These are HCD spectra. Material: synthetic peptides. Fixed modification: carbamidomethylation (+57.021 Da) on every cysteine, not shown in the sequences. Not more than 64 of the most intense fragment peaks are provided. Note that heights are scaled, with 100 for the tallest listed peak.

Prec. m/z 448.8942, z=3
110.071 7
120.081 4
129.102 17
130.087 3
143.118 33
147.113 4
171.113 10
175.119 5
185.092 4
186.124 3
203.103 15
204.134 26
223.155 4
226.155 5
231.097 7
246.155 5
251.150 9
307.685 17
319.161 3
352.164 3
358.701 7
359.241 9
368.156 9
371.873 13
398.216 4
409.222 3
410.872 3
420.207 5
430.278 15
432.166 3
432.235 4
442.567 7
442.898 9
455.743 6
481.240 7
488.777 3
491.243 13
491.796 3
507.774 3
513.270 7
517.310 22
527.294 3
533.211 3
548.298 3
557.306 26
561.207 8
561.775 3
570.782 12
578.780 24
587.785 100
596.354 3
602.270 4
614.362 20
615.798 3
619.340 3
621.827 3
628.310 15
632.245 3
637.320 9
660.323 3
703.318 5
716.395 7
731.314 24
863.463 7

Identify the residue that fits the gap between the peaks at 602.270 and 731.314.
A gap of 129.044 fits glutamate (E), residue mass 129.043.

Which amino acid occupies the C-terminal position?
It is arginine (R).

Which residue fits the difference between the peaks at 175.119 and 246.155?
A residue mass of 71.037, that of alanine (A), matches the observed gap of 71.036.

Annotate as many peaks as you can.
175.119 (y1 +R), 246.155 (y2 +A), 359.241 (y3 +L), 430.278 (y4 +A), 517.310 (y5 +S), 614.362 (y6 +P), 307.685 (y6^2), 507.774 (y9^2 +RDE), 587.785 (y10^2 +C), 637.320 (y11^2 +V), 171.113 (b2 +AV), 602.270 (b5 +CRD), 731.314 (b6 +E), 596.354 (y6-H2O), 578.780 (y10-H2O^2), 628.310 (y11-H2O^2), 143.118 (a2), 703.318 (a6), 185.092 (int. PS), 432.166 (int. CRD), 561.207 (int. CRDE)

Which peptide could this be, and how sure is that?
- AVCRDEPSALAR	confident, 99%

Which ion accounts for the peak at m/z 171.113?
The peak at m/z 171.113 is b2: the first 2 residues (AV), charge 1+.

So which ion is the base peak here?
The m/z 587.785 peak is y10^2, meaning the last 10 residues (CRDEPSALAR), charge 2+.

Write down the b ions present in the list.
b2, b5 and b6.

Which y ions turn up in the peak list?
y1, y2, y3, y4, y5, y6, y9, y10 and y11.